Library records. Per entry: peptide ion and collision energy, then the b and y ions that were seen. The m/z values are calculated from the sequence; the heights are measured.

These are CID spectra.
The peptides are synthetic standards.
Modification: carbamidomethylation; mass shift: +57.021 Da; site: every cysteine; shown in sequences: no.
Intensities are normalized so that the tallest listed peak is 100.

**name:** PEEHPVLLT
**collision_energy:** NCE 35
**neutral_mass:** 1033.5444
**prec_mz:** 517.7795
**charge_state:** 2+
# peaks
458.25, 100 <b8^2+>
401.71, 70 <b7^2+>
802.41, 39 <b7>
915.49, 23 <b8>
689.33, 19 <b6>
493.20, 15 <b4>
542.35, 12 <y5>
445.30, 7 <y4>
227.10, 6 <b2>
233.15, 6 <y2>
345.17, 5 <b6^2+>
346.23, 2 <y3>
356.15, 2 <b3>
808.46, 2 <y7>

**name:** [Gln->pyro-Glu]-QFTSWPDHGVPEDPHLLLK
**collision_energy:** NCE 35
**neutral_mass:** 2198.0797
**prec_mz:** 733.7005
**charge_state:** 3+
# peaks
783.92, 100 <y14^2+>
531.30, 71 <y9^2+>
1061.60, 49 <y9>
1138.50, 48 <b10>
876.96, 24 <y15^2+>
720.48, 18 <y6>
360.16, 17 <b3>
835.50, 9 <y7>
1026.99, 8 <b18^2+>
677.88, 7 <y12^2+>
1039.43, 7 <b9>
447.19, 6 <b4>
633.27, 6 <b5>
971.00, 6 <y17^2+>
1479.62, 6 <b13>
920.47, 5 <y16^2+>
569.75, 4 <b10^2+>
964.55, 4 <y8>
486.36, 3 <y4>
857.37, 3 <b15^2+>
913.91, 3 <b16^2+>
373.28, 2 <y3>
418.26, 2 <y7^2+>
618.28, 2 <b11^2+>
623.42, 2 <y5>
740.31, 2 <b13^2+>
260.20, 1 <y2>
312.22, 1 <y5^2+>
520.22, 1 <b9^2+>

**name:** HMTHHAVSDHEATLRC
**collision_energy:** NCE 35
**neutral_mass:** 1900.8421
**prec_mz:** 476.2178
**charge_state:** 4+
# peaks
428.18, 100 <b11^3+>
451.86, 66 <b12^3+>
620.32, 60 <y5>
465.89, 47 <y12^3+>
549.28, 47 <y4>
594.28, 46 <y10^2+>
385.17, 43 <b10^3+>
322.64, 31 <b5^2+>
577.25, 29 <b10^2+>
629.80, 27 <y11^2+>
508.72, 25 <b9^2+>
358.16, 24 <b6^2+>
507.21, 23 <b4>
544.74, 22 <y9^2+>
443.71, 17 <y7^2+>
451.21, 16 <b8^2+>
335.15, 15 <y2>
698.33, 14 <y12^2+>
749.36, 14 <y6>
448.23, 13 <y3>
239.11, 11 <b6^3+>
511.57, 10 <y13^3+>
575.27, 9 <b15^3+>
269.11, 8 <b2>
588.93, 8 <y15^3+>
370.15, 7 <b3>
407.69, 7 <b7^2+>
179.05, 5 <y1>
275.14, 5 <y4^2+>
644.27, 4 <b5>
501.23, 3 <y8^2+>
523.24, 3 <b14^3+>
254.11, 2 <b4^2+>
301.14, 2 <b8^3+>
420.20, 2 <y11^3+>
485.55, 2 <b13^3+>
641.77, 2 <b11^2+>
1016.44, 2 <b9>
215.43, 1 <b5^3+>
272.13, 1 <b7^3+>
334.49, 1 <y8^3+>
677.29, 1 <b12^2+>

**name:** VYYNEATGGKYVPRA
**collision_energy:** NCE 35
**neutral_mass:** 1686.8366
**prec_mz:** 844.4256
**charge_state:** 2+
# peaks
713.36, 100 <y13^2+>
948.53, 61 <y9>
1019.56, 61 <y10>
343.21, 46 <y3>
1345.64, 46 <b12>
605.34, 44 <y5>
794.89, 42 <y14^2+>
442.28, 29 <y4>
790.46, 29 <y7>
1246.57, 26 <b11>
631.83, 25 <y12^2+>
799.90, 20 <b14^2+>
1262.65, 20 <y12>
1148.61, 18 <y11>
1083.51, 15 <b10>
673.32, 14 <b12^2+>
733.44, 13 <y6>
1425.71, 12 <y13>
669.29, 10 <b5>
623.79, 8 <b11^2+>
574.81, 7 <y11^2+>
847.48, 6 <y8>
740.33, 5 <b6>
510.29, 4 <y10^2+>
955.42, 4 <b9>
263.14, 3 <b2>
426.20, 3 <b3>
540.25, 3 <b4>
898.39, 3 <b8>
542.26, 2 <b10^2+>
424.24, 1 <y8^2+>

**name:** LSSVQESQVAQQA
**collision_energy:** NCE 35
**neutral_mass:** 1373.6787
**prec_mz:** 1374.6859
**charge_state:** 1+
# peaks
1285.64, 100 <b12>
1157.58, 58 <b11>
958.48, 47 <b9>
1029.52, 29 <b10>
859.42, 15 <b8>
988.47, 11 <y9>
731.36, 10 <b7>
1174.57, 10 <y11>
644.33, 7 <b6>
860.41, 3 <y8>
1087.54, 3 <y10>
515.28, 1 <b5>

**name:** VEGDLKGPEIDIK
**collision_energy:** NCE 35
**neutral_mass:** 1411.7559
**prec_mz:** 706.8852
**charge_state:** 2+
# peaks
1153.57, 100 <b11>
771.42, 88 <y7>
592.83, 51 <y11^2+>
260.20, 41 <y2>
899.52, 28 <y8>
1012.60, 22 <y9>
925.46, 21 <b9>
1266.66, 19 <b12>
514.25, 17 <b5>
642.35, 14 <b6>
401.17, 13 <b4>
488.31, 12 <y4>
1038.55, 12 <b10>
506.81, 10 <y9^2+>
1184.65, 8 <y11>
577.29, 7 <b11^2+>
657.35, 7 <y12^2+>
229.12, 6 <b2>
375.22, 6 <y3>
699.37, 6 <b7>
714.40, 6 <y6>
286.14, 3 <b3>
564.32, 3 <y10^2+>
450.26, 2 <y8^2+>
633.83, 1 <b12^2+>
1127.63, 1 <y10>

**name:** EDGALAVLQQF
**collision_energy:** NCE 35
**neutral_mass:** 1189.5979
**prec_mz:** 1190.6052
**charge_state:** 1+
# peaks
1025.53, 100 <b10>
897.47, 64 <b9>
656.33, 56 <b7>
769.41, 56 <b8>
535.29, 21 <y4>
634.36, 20 <y5>
705.39, 16 <y6>
557.26, 11 <b6>
818.48, 10 <y7>
422.20, 7 <y3>
946.54, 5 <y9>
486.22, 4 <b5>
889.51, 2 <y8>

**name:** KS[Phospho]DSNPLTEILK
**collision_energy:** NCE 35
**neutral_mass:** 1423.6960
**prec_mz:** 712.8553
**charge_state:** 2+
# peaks
813.51, 100 <y7>
1014.58, 34 <y9>
1129.61, 32 <y10>
603.37, 26 <y5>
612.20, 24 <b5>
373.28, 21 <y3>
1278.60, 21 <b11>
1296.61, 21 <y11>
502.32, 20 <y4>
927.55, 18 <y8>
1052.43, 18 <b9>
260.20, 15 <y2>
1165.51, 15 <b10>
411.13, 12 <b3>
639.80, 9 <b11^2+>
822.34, 8 <b7>
296.10, 6 <b2>
498.16, 6 <b4>
648.81, 6 <y11^2+>
923.39, 5 <b8>
583.26, 4 <b10^2+>
526.72, 3 <b9^2+>
411.67, 2 <b7^2+>
565.31, 2 <y10^2+>
355.13, 1 <b6^2+>
358.73, 1 <y6^2+>
462.20, 1 <b8^2+>
716.46, 1 <y6>

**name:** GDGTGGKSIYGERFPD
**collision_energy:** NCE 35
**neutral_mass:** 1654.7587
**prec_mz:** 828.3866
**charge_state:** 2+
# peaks
742.36, 100 <y14^2+>
1083.51, 43 <y9>
883.39, 34 <y7>
720.33, 28 <y6>
713.34, 19 <b14^2+>
713.85, 14 <y13^2+>
996.48, 14 <y8>
534.27, 12 <y4>
663.31, 12 <y5>
773.38, 10 <b9>
639.81, 9 <b13^2+>
761.87, 8 <b15^2+>
936.44, 8 <b10>
573.26, 7 <b7>
606.31, 5 <y10^2+>
634.82, 5 <y11^2+>
660.29, 5 <b8>
1325.65, 5 <y12>
1122.51, 4 <b12>
1211.61, 4 <y10>
1268.63, 4 <y11>
1278.61, 4 <b13>
1425.68, 4 <b14>
378.17, 3 <y3>
799.88, 3 <y15^2+>
445.17, 2 <b6>
542.26, 2 <y9^2+>
993.46, 2 <b11>
1426.70, 2 <y13>
561.76, 1 <b12^2+>

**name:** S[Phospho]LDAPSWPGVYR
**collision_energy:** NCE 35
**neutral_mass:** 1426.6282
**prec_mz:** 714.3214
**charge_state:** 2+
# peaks
961.49, 100 <y8>
591.32, 96 <y5>
396.12, 29 <b3>
516.77, 19 <y9^2+>
467.15, 17 <b4>
837.32, 17 <b7>
1032.53, 14 <y9>
437.25, 13 <y3>
651.24, 13 <b6>
481.25, 12 <y8^2+>
281.09, 11 <b2>
338.18, 10 <y2>
777.40, 10 <y6>
574.28, 6 <y10^2+>
494.27, 5 <y4>
1090.46, 5 <b10>
864.44, 4 <y7>
1147.55, 4 <y10>
630.82, 3 <y11^2+>
1253.52, 3 <b11>
564.21, 2 <b5>
389.21, 1 <y6^2+>
432.72, 1 <y7^2+>
934.37, 1 <b8>

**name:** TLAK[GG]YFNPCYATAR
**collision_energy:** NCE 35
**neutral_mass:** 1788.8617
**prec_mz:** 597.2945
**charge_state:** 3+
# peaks
788.37, 100 <y12^2+>
419.73, 53 <b6^2+>
838.45, 20 <b6>
752.85, 17 <y11^2+>
952.49, 15 <b7>
476.75, 14 <b7^2+>
581.30, 13 <y5>
215.14, 11 <b2>
418.24, 9 <y4>
550.25, 8 <y9^2+>
631.78, 7 <y10^2+>
528.31, 6 <b4>
691.38, 6 <b5>
347.20, 4 <y3>
525.27, 4 <b8^2+>
286.18, 3 <b3>
686.82, 3 <b10^2+>
741.33, 3 <y6>
605.29, 2 <b9^2+>
722.34, 2 <b11^2+>
844.91, 1 <y13^2+>

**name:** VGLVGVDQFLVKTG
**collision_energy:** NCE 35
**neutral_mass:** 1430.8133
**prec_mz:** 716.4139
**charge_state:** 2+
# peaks
1127.65, 100 <b11>
678.90, 41 <b13^2+>
1063.58, 35 <y10>
305.18, 33 <y3>
1028.58, 28 <b10>
907.49, 19 <y8>
581.83, 13 <y11^2+>
525.34, 12 <b6>
628.37, 12 <b12^2+>
404.25, 10 <y4>
369.25, 8 <b4>
638.37, 8 <y12^2+>
640.37, 8 <b7>
664.40, 8 <y6>
1006.56, 8 <y9>
270.18, 7 <b3>
915.49, 7 <b9>
426.27, 6 <b5>
517.33, 6 <y5>
792.46, 6 <y7>
1162.65, 6 <y11>
1255.74, 6 <b12>
666.88, 5 <y13^2+>
768.43, 4 <b8>
532.29, 2 <y10^2+>

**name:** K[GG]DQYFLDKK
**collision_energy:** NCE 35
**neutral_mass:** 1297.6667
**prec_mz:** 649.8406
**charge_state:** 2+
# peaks
1024.47, 100 <b7>
941.51, 65 <y7>
275.21, 59 <y2>
358.17, 40 <b2>
909.45, 34 <b6>
813.45, 33 <y6>
503.32, 29 <y4>
796.36, 28 <b5>
390.23, 23 <y3>
1056.54, 19 <y8>
1152.57, 19 <b8>
486.23, 16 <b3>
528.77, 5 <y8^2+>
407.23, 2 <y6^2+>
471.26, 2 <y7^2+>
576.79, 2 <b8^2+>